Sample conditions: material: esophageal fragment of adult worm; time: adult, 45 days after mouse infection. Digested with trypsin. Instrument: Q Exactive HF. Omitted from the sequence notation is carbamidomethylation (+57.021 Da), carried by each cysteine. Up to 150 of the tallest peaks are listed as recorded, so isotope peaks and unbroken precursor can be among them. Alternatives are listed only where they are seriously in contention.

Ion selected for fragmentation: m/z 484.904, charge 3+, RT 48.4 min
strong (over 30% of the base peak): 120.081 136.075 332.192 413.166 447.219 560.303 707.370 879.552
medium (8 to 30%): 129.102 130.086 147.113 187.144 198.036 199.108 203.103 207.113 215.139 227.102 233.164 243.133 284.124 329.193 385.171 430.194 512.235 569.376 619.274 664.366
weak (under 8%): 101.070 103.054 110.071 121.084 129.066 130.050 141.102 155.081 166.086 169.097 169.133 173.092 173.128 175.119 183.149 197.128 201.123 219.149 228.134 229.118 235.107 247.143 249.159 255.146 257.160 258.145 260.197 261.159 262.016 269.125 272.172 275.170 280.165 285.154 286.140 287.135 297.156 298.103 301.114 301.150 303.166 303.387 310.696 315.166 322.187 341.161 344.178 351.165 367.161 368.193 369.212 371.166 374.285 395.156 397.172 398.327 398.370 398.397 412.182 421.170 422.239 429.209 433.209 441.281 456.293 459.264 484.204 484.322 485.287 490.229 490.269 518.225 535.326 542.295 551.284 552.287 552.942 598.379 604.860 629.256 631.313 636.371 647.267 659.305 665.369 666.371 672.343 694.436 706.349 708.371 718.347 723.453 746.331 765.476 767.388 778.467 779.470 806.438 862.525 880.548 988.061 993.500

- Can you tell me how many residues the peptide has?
  It has 13 residues.

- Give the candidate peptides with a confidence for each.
  YAPEGEVFLN(+0.98)GQK (confident, 99%)

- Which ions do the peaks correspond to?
  147.113 → y1
275.170 → y2
332.192 → y3
447.219 → y4
560.303 → y5
707.370 → y6
806.438 → y7
235.107 → b2
518.225 → b5
647.267 → b6
746.331 → b7
129.102 → y1-H2O
130.086 → y1-NH3
257.160 → y2-H2O
258.145 → y2-NH3
315.166 → y3-NH3
429.209 → y4-H2O
430.194 → y4-NH3
629.256 → b6-H2O
207.113 → a2
490.229 → a5
619.274 → a6
141.102 → int(AP-CO)
169.097 → int(AP)
199.108 → int(PE-CO)
201.123 → int(EV-CO)
219.149 → int(VF-CO)
227.102 → int(PE)
229.118 → int(EV)
233.164 → int(FL-CO)
247.143 → int(VF)
261.159 → int(FL)
284.124 → int(PEG)
286.140 → int(GEV)
301.114 → int(N(+0.98)GQ)
413.166 → int(PEGE)
433.209 → int(GEVF)
512.235 → int(PEGEV)
659.305 → int(PEGEVF)
101.070 → immonium Q
120.081 → immonium F
136.075 → immonium Y
121.084 → immonium F M+1
708.371 → y6 M+1

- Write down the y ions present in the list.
  y1, y2, y3, y4, y5, y6 and y7.

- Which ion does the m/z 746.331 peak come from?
  The ion at m/z 746.331 is b7, corresponding to the first 7 residues (YAPEGEV), charge 1+.

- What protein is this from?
  Calcium-transporting ATPase (A0A5K4EN06), residues 389 to 401; the same sequence is also encoded elsewhere (other genes: 2).